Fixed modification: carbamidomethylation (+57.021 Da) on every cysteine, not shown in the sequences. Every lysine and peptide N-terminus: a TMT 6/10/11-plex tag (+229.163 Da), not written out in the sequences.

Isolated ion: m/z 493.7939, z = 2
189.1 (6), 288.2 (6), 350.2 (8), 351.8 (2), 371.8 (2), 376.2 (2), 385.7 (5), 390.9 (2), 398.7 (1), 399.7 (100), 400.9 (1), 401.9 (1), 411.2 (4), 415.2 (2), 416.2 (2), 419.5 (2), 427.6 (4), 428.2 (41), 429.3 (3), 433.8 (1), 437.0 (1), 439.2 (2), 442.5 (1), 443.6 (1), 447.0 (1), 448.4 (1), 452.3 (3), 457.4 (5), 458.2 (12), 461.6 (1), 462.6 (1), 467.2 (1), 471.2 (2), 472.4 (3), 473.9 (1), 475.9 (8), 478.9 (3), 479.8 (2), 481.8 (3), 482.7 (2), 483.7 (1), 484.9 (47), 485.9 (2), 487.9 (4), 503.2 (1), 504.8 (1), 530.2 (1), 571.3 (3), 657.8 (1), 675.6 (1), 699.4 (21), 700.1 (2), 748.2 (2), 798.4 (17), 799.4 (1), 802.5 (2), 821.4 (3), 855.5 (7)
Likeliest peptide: GGINQVGL, 0.99
Modifications: only the fixed ones
Elemental formula: C40[13C]4H76N11[15N]O13
Precursor error: -2.7 ppm
Protein: Apolipoprotein B-100 (Apob, Q7TMA5)
What each peak is: 189.1 y2; 288.2 y3; 484.9 precursor-H2O^2; 571.3 b4; 699.4 b5; 798.4 b6; 799.4 b6 isotope; 855.5 b7

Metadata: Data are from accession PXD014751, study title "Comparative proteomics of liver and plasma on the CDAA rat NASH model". Species of origin: Rattus norvegicus. Conditions of this sample: strain: Han Wistar (RjHan:WI); time: 12 weeks on diet; diet: CDAA and CSAA animals mixed in one TMT plex. Digested with trypsin. Setup: Orbitrap Fusion Lumos, CID. Low-resolution MS/MS; allow 0.5 m/z on fragment masses.